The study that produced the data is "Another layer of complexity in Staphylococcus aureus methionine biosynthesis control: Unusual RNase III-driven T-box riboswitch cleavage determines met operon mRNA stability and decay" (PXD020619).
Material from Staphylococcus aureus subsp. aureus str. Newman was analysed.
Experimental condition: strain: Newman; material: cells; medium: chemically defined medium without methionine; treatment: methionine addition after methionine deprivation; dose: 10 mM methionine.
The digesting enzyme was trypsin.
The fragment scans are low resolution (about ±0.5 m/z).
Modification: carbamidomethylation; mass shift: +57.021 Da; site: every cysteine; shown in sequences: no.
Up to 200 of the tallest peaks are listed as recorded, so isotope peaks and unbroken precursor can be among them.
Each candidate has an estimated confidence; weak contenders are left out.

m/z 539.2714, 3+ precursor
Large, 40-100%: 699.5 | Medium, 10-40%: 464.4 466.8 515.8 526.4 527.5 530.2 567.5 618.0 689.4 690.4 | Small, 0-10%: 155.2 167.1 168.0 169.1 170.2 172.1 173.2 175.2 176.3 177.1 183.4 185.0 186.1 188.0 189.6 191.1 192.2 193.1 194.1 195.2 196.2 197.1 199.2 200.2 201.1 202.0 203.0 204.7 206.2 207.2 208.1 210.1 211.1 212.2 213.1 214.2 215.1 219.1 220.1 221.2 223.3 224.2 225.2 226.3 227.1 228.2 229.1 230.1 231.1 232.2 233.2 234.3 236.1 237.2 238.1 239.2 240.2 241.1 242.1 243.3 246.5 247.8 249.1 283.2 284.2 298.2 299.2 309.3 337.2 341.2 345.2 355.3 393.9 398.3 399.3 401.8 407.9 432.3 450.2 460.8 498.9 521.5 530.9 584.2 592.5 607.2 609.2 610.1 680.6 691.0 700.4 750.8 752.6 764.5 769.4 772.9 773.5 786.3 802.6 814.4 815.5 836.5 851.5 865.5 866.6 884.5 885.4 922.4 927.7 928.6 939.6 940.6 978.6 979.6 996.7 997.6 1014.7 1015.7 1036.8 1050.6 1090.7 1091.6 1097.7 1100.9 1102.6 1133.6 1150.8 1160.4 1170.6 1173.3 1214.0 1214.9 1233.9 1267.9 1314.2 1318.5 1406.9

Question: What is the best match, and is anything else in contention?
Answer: AFYTHGHLYQVNR(+10) (prob. 0.99)

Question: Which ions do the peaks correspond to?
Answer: a2 = 191.1; b2 = 219.1; y3 = 398.3; y6 2+ = 401.8; b7 2+ = 407.9; b8 2+ = 464.4; y11 3+ = 466.8; y8 2+ = 498.9; y12 3+ = 515.8; y4 = 526.4; y9 2+ = 567.5; b10 2+ = 610.1; y10 2+ = 618.0; y5 = 689.4; y11-H2O 2+ = 690.4; y11 2+ = 699.5; y12 2+ = 772.9; y6 = 802.6; b7 = 814.4; b7 iso1 = 815.5

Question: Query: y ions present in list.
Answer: y3, y4, y5, y6, y8, y9, y10, y11 and y12.

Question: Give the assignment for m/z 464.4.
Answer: The peak at m/z 464.4 is the ion b8 2+, which here means the first 8 residues (AFYTHGHL), charge 2+.